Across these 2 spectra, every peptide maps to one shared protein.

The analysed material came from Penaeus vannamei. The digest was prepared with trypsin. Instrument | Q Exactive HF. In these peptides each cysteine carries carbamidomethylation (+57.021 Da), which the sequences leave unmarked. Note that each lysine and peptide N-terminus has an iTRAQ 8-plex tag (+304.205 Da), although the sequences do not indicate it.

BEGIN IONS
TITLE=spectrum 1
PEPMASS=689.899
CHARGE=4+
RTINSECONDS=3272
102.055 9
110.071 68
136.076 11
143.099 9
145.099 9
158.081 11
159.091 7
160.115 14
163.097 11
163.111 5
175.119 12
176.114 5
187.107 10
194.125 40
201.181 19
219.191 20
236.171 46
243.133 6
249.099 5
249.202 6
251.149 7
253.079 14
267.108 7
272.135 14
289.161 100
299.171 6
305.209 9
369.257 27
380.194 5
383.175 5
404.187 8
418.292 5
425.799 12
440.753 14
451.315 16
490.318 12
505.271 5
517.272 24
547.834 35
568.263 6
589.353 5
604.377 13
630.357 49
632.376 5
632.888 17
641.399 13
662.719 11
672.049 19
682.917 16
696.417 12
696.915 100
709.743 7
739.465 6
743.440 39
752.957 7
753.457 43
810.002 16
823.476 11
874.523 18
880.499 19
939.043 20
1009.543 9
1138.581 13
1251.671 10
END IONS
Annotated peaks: 102.055 is immonium E; 110.071 is immonium H; 175.119 is y1; 243.133 is int. IE; 249.099 is int. EH-H2O; 251.149 is int. HL; 267.108 is int. EH; 272.135 is y2-NH3; 289.161 is y2; 299.171 is int. LGQ; 305.209 is cleaved tag; 369.257 is b1 2+; 380.194 is y9 3+; 404.187 is y3; 425.799 is b2 2+; 440.753 is y7 2+; 490.318 is b3 2+; 505.271 is y8 2+; 517.272 is y4; 547.834 is b4 2+; 604.377 is b5 2+; 630.357 is y5; 632.888 is b6 2+; 672.049 is b12 3+; 696.915 is b7 2+; 709.743 is b13 3+; 743.440 is y6; 753.457 is b8 2+; 810.002 is b9 2+; 823.476 is b16 3+; 874.523 is b10 2+; 880.499 is y7; 939.043 is b11 2+; 1009.543 is y8; 1138.581 is y9; 1251.671 is y10
Proposed peptide: KIEDLGQILEEHLILDNR
Assignment confidence: 99%
Competing matches: nothing close

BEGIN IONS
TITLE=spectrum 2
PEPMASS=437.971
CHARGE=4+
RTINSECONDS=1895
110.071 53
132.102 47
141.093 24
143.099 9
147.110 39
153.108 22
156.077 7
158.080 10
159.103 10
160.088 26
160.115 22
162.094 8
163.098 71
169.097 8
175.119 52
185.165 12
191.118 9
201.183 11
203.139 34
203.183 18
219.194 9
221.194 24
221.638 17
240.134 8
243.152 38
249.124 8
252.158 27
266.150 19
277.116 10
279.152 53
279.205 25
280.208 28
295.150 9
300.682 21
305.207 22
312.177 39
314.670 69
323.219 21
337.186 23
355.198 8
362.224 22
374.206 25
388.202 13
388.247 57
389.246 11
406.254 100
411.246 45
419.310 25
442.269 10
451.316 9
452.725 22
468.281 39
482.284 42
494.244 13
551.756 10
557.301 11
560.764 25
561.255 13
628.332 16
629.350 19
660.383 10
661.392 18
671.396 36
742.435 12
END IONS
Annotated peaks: 110.071 is immonium H; 175.119 is y1; 221.638 is b1 2+; 279.152 is b2 2+; 295.150 is y2-NH3; 312.177 is y2; 314.670 is b3 2+; 388.202 is b4 2+; 411.246 is y3; 442.269 is b1; 452.725 is b5 2+; 482.284 is y4; 494.244 is b6-H2O 2+; 551.756 is b7-H2O 2+; 557.301 is b2; 560.764 is b7 2+; 628.332 is b3; 629.350 is y5
Proposed peptide: HDAFETDFAVHR
Assignment confidence: 99%
Competing matches: nothing close

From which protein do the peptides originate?
Spectrin alpha chain (C7M84_018870, A0A3R7LUE4).